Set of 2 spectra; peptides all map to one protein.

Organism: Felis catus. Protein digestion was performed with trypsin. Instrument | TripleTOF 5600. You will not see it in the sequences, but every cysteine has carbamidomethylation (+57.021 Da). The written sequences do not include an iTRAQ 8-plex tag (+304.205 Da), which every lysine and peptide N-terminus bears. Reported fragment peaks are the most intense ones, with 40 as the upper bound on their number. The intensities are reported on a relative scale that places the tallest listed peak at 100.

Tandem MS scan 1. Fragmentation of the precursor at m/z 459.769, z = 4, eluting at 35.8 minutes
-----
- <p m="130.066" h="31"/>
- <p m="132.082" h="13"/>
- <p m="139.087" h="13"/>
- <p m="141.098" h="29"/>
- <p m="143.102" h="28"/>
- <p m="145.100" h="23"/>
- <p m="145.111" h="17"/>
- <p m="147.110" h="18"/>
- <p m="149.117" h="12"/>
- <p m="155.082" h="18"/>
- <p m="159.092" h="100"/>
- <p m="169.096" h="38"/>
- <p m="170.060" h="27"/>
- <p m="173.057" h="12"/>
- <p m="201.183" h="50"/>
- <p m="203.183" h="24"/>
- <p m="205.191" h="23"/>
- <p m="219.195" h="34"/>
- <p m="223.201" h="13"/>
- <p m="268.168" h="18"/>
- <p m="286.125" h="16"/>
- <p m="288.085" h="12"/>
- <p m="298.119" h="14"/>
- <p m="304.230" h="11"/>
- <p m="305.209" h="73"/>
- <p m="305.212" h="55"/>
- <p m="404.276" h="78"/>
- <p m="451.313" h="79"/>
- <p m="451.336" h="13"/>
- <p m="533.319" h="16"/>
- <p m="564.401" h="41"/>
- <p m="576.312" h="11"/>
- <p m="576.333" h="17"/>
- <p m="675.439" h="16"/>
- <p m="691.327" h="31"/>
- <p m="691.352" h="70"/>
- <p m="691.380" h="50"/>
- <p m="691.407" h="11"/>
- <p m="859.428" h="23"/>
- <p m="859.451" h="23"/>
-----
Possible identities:
#1 VGDDPAVWQLK (99%)
Peaks accounted for: 159.09 W immonium, 305.21 intact tag, 404.28 b(1), 451.31 y(1), 564.40 y(2), 576.33 b(3), 675.44 y(3)-NH3, 691.35 b(4), 859.45 b(6)

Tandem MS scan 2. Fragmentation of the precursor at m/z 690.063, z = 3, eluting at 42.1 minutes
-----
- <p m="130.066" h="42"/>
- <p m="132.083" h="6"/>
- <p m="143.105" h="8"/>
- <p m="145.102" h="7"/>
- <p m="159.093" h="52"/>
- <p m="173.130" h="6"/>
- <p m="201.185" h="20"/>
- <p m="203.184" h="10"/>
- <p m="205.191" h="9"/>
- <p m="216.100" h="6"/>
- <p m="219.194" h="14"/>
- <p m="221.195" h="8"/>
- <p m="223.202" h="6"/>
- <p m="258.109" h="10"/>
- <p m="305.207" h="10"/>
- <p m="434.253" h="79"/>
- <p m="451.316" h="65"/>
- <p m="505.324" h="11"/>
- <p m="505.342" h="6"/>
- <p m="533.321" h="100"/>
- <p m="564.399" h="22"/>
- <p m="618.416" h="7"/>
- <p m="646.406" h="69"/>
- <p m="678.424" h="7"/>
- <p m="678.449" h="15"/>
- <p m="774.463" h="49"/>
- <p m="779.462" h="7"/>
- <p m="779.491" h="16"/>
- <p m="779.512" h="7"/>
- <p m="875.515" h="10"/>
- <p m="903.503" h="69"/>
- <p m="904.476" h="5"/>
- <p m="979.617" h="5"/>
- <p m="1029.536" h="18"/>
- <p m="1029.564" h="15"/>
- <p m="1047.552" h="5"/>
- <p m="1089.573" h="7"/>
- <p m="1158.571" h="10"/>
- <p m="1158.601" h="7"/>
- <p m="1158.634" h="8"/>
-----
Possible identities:
#1 EVIQEWSLTNIK (99%)
Peaks accounted for: 159.09 W immonium, 258.11 int QE, 434.25 b(1), 451.32 y(1), 505.32 a(2), 533.32 b(2), 564.40 y(2), 618.42 a(3), 646.41 b(3), 774.46 b(4), 779.49 y(4), 875.52 a(5), 903.50 b(5), 1089.57 b(6), 1158.60 b(7)-H2O

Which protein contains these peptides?
Talin 1 (TLN1, A0ABI7X3Y4).